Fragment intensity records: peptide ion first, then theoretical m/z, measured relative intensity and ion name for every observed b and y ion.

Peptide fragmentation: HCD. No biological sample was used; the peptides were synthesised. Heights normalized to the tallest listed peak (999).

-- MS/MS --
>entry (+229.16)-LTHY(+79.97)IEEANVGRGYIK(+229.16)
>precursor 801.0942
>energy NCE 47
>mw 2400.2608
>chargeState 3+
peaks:
	291.184,390 [b(3)++]
	343.254,839 [b(1)]
	376.276,999 [y(1)]
	412.699,559 [b(4)++]
	444.302,579 [b(2)]
	461.787,70 [y(6)++]
	469.241,140 [b(5)++]
	489.360,320 [y(2)]
	533.762,170 [b(6)++]
	581.361,619 [b(3)]
	598.284,80 [b(7)++]
	603.861,80 [y(9)++]
	652.423,110 [y(3)]
	668.383,50 [y(10)++]
	709.445,310 [y(4)]
	824.391,160 [b(4)]
	865.546,50 [y(5)]
	1021.636,50 [y(7)]
	1066.517,40 [b(6)]
	1206.716,50 [y(9)]

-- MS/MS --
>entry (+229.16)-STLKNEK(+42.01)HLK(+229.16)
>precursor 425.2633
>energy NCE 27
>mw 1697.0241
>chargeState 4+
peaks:
	313.713,180 [y(3)++]
	330.218,50 [b(4)++]
	376.276,360 [y(1)]
	398.766,480 [y(4)++]
	418.250,20 [b(2)]
	463.287,130 [y(5)++]
	489.360,270 [y(2)]
	520.309,999 [y(6)++]
	531.334,30 [b(3)]
	584.356,20 [y(7)++]
	626.419,230 [y(3)]

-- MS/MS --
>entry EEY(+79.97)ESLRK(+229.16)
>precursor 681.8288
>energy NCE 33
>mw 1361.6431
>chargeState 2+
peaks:
	366.750,679 [y(4)++]
	376.276,999 [y(1)]
	431.271,170 [y(5)++]
	502.122,110 [b(3)]
	532.377,60 [y(2)]
	552.786,919 [y(6)++]
	617.308,370 [y(7)++]
	631.165,50 [b(4)]
	987.382,330 [b(7)]

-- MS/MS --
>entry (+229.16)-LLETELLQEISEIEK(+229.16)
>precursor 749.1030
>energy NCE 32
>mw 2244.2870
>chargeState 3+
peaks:
	343.254,20 [b(1)]
	376.276,460 [y(1)]
	456.338,20 [b(2)]
	505.318,899 [y(2)]
	585.381,120 [b(3)]
	618.402,519 [y(3)]
	686.429,60 [b(4)]
	747.445,300 [y(4)]
	815.471,579 [b(5)]
	834.477,859 [y(5)]
	928.555,999 [b(6)]
	947.561,210 [y(6)]
	1041.639,629 [b(7)]
	1076.604,110 [y(7)]
	1169.698,160 [b(8)]
	1204.662,40 [y(8)]
	1298.740,210 [b(9)]
	1411.825,20 [b(10)]

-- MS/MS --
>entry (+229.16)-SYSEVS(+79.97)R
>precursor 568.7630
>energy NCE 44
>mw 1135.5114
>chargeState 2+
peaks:
	175.119,999 [y(1)]
	317.202,689 [b(1)]
	480.266,609 [b(2)]
	567.298,909 [b(3)]
	696.340,979 [b(4)]

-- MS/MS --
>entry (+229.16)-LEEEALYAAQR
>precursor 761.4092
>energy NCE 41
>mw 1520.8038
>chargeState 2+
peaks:
	175.119,699 [y(1)]
	303.178,100 [y(2)]
	343.254,340 [b(1)]
	374.215,90 [y(3)]
	445.252,120 [y(4)]
	472.297,230 [b(2)]
	601.339,240 [b(3)]
	608.315,110 [y(5)]
	721.399,70 [y(6)]
	730.382,629 [b(4)]
	792.436,200 [y(7)]
	801.419,999 [b(5)]
	914.503,599 [b(6)]
	921.479,150 [y(8)]
	1050.521,150 [y(9)]
	1077.567,160 [b(7)]
	1148.604,50 [b(8)]
	1179.564,140 [y(10)]

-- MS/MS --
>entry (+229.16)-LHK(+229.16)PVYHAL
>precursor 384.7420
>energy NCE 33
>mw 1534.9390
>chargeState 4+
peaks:
	132.102,120 [y(1)]
	203.139,80 [y(2)]
	240.660,529 [b(2)++]
	279.862,70 [b(3)+++]
	312.213,70 [b(4)+++]
	340.198,260 [y(3)]
	343.254,999 [b(1)]
	345.236,110 [b(5)+++]
	350.195,200 [y(6)++]
	399.590,30 [b(6)+++]
	419.289,969 [b(3)++]
	445.276,10 [b(7)+++]
	467.816,40 [b(4)++]
	480.313,160 [b(2)]
	503.261,130 [y(4)]
	517.350,340 [b(5)++]
	528.824,10 [y(7)++]
	598.881,350 [b(6)++]
	602.330,80 [y(5)]
	699.382,110 [y(6)]